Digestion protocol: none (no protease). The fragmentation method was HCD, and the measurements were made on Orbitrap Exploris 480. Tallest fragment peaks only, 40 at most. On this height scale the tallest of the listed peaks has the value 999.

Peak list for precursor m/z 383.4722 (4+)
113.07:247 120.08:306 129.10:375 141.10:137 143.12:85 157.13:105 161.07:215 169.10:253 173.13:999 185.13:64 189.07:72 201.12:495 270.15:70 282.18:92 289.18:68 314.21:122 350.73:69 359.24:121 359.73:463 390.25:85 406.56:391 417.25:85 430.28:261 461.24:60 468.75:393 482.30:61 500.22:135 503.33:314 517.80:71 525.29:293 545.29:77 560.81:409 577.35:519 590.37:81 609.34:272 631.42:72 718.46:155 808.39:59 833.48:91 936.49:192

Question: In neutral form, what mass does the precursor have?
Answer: 1529.860 Da, which is the difference m/z − 1.00728 multiplied by 4.

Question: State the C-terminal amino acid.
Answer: Lysine, symbol K.

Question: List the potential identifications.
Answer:
* SLLPALCDSKIRSK 99%

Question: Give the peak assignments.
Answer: 129.10 y1-H2O, 141.10 PA-CO internal, 157.13 AL-CO internal, 169.10 PA internal, 173.13 a2, 185.13 AL internal, 201.12 b2, 282.18 LPA internal, 314.21 b3, 350.73 y6-H2O++, 359.73 y6++, 390.25 y3, 406.56 y11+++, 417.25 y7++, 468.75 y8++, 482.30 b5, 500.22 PALCD internal, 503.33 y4, 525.29 y9++, 560.81 y10++, 609.34 y11++, 631.42 y5, 718.46 y6, 833.48 y7, 936.49 y8